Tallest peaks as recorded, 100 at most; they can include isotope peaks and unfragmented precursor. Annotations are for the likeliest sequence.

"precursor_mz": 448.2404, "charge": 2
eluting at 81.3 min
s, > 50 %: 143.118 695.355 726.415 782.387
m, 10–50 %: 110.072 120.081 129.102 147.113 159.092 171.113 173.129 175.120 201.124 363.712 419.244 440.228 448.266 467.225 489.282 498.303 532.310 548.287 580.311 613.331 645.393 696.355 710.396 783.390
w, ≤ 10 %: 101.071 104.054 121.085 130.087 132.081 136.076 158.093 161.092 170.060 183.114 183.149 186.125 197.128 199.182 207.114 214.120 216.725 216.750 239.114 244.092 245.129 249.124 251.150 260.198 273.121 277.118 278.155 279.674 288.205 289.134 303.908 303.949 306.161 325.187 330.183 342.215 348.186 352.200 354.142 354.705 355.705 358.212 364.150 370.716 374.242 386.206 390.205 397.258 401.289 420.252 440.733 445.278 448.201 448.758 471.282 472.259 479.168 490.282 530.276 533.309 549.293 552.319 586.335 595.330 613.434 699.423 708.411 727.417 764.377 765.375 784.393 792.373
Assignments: 175.120 y1, 306.161 y2, 419.244 y3, 548.287 y4, 695.355 y5, 782.387 y6, 201.124 b2, 158.093 y1-NH3, 289.134 y2-NH3, 530.276 y4-H2O, 764.377 y6-H2O, 183.114 b2-H2O, 330.183 b3-H2O, 173.129 a2, 364.150 internal SFE, 390.205 internal FEL, 104.054 imm(M), 120.081 imm(F), 121.085 imm(F) M+1, 549.293 y4 M+1, 696.355 y5 M+1, 765.375 y6-H2O M+1, 783.390 y6 M+1, 784.393 y6 M+2
Proposed peptide: ISFELMR (99%)
Chemical formula: C40H66N10O11S
Monoisotopic mass: 894.4633 Da
Matched intensity: 39%
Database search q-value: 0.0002
Protein match: E3 ubiquitin-protein ligase CHIP (Stub1, Q9WUD1)
Position in protein: 236-242
Species: Mus musculus
Observed mass: 894.466 Da
Probable second peptide in the scan: NVKFPILSANIK (3+), giving 147.113 y1, 214.120 b2, 260.198 y2, 342.215 b3, 374.242 y3, 445.278 y4, 489.282 b4, 532.310 y5, 586.335 b5, 645.393 y6, 699.423 b6

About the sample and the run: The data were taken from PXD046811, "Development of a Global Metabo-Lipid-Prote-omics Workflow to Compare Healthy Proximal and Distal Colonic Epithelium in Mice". The sample derives from Mus musculus. Recorded for this sample: genotype: wild type; health: healthy. Protein cleavage by trypsin. The instrument was Q Exactive HF-X, and the fragmentation method was HCD.